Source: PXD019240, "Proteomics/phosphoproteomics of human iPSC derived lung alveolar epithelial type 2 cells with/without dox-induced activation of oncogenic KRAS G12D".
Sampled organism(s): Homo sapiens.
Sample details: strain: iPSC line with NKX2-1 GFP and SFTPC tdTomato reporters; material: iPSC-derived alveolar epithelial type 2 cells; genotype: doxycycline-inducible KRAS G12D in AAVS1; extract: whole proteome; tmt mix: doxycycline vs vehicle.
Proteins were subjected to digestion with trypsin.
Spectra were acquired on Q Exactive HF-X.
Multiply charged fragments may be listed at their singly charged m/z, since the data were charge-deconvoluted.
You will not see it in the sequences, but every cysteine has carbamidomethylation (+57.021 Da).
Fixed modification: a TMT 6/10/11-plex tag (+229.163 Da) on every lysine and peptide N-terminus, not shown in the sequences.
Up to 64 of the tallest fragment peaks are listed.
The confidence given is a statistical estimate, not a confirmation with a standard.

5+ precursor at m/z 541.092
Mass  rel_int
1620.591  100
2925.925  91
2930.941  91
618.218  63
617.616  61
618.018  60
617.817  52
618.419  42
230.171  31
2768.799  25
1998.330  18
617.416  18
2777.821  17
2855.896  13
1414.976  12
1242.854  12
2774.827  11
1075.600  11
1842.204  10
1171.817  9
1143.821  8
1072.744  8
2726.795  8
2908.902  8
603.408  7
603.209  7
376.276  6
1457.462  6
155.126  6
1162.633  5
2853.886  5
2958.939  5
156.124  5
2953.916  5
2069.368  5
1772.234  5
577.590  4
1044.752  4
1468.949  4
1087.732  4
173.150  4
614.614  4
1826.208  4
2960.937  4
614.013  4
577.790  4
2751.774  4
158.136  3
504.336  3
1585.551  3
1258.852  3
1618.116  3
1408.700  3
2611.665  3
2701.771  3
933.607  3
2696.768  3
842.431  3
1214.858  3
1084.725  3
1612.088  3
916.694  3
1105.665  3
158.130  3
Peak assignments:
- intact tag, 230.171
- y1, 376.276
- b5, 1075.600
- y5, 1105.665
- b6, 1162.633
- b8, 1408.700
Top candidate: QKMNDSMDTSNKEEK - 90%
Modifications: only the fixed ones | Intensity explained: 6% | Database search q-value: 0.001 | Protein's organism: Homo sapiens | Neutral mass: 2700.424 Da | Stretches of unproven order: Q1-D5, M7-D8, T9-S10, N11-E14